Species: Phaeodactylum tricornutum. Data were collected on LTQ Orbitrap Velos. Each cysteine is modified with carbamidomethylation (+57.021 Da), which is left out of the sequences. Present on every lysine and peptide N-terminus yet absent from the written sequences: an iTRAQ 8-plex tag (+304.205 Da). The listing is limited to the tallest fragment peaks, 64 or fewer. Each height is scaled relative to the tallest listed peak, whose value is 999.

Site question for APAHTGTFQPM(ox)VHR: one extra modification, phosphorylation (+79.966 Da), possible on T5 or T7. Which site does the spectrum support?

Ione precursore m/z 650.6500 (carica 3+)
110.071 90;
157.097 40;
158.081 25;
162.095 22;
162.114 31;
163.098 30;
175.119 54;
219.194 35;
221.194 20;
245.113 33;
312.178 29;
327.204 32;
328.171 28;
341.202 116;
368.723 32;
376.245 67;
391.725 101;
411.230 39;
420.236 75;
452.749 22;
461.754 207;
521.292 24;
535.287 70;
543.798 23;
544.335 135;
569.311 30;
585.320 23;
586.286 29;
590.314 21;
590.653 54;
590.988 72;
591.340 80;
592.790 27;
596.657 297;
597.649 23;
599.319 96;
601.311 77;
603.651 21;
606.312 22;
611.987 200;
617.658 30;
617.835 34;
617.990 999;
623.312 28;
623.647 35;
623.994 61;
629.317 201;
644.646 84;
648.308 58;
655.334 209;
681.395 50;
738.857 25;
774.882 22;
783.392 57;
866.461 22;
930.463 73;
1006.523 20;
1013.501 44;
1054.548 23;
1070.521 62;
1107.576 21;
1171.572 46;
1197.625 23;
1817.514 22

T7 bears the modification, and the peptide is APAHTGT(ph)FQPM(ox)VHR. T7, not T5, is consistent with b5^2+ at 391.725 and b6^2+ at 420.236.

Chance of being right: 90%
Not ruled out: APAHTGT(ph)FQP(ox)MVHR (10%)
What each peak is for the leading candidate: immonium H = 110.071, y1 = 175.119, y2 = 312.178, y5^2+ = 328.171, b4^2+ = 341.202, b1 = 376.245, b5^2+ = 391.725, b6-H2O^2+ = 411.230, b6^2+ = 420.236, b7-H3PO4^2+ = 461.754, b8-H3PO4^2+ = 535.287, b3 = 544.335, y10-H3PO4^2+ = 586.286, y5-CH4SO = 591.340, b9-H3PO4^2+ = 599.319, p-H3PO4^3+ = 617.990, p-CH4SO^3+ = 629.317, p-H2O^3+ = 644.646, b9^2+ = 648.308, y5 = 655.334, b4 = 681.395, y13-H3PO4^2+ = 738.857, y6 = 783.392, y7-CH4SO = 866.461, y7 = 930.463, y8-H3PO4 = 1013.501, y9-H3PO4 = 1070.521, y10-H3PO4 = 1171.572, b9-H3PO4 = 1197.625